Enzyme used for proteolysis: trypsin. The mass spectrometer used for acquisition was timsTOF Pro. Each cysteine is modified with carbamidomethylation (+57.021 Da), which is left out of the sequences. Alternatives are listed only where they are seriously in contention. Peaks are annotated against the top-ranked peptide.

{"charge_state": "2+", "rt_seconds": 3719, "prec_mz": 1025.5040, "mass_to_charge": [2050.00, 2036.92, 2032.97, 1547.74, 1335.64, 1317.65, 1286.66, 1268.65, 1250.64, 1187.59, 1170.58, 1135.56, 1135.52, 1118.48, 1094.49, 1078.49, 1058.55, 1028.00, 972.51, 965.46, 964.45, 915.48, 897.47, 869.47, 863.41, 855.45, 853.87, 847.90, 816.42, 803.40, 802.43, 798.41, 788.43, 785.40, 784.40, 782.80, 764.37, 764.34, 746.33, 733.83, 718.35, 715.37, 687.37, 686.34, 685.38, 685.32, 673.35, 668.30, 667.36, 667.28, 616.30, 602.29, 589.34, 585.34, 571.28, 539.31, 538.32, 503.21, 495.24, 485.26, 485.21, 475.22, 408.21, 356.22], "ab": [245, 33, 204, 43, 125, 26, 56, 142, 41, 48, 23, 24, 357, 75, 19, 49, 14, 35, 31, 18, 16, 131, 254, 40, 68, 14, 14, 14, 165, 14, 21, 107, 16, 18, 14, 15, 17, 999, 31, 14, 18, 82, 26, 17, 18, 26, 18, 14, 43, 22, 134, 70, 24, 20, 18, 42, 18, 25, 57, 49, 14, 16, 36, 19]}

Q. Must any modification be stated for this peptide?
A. No, nothing to report.

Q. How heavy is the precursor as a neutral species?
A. Result 2048.993 Da; calc: (m/z − 1.00728) × 2.

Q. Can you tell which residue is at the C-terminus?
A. K = lysine.

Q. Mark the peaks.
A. {"408.21": "y4", "495.24": "y5 +S", "667.28": "y7 +GD", "764.34": "y8 +P", "863.41": "y9 +V", "964.45": "y10 +T", "1078.49": "y11 +N", "1135.52": "y12 +G", "1335.64": "y14 +TV", "847.90": "y17^2 +EMV", "356.22": "b3 +ILE", "485.26": "b4 +E", "616.30": "b5 +M", "715.37": "b6 +V", "816.42": "b7 +T", "915.48": "b8 +V", "972.51": "b9 +G", "1187.59": "b11 +NT", "1286.66": "b12 +V", "746.33": "y8-18", "1118.48": "y12-17", "1547.74": "y16-18", "798.41": "b7-18", "897.47": "b8-18", "1170.58": "b11-17", "1268.65": "b12-18", "687.37": "a6", "2050.00": "p"}

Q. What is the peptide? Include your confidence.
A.
#1 ILEEMVTVGNTVPGDSSSSK (almost certain)

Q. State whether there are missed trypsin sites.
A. The peptide contains none.

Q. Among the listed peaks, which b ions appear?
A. b3, b4, b5, b6, b7, b8, b9, b11 and b12.

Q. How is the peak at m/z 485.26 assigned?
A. The peak at m/z 485.26 comes from b4, that is, the first 4 residues (ILEE), charge 1+.

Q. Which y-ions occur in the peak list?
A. y4, y5, y7, y8, y9, y10, y11, y12, y14 and y17.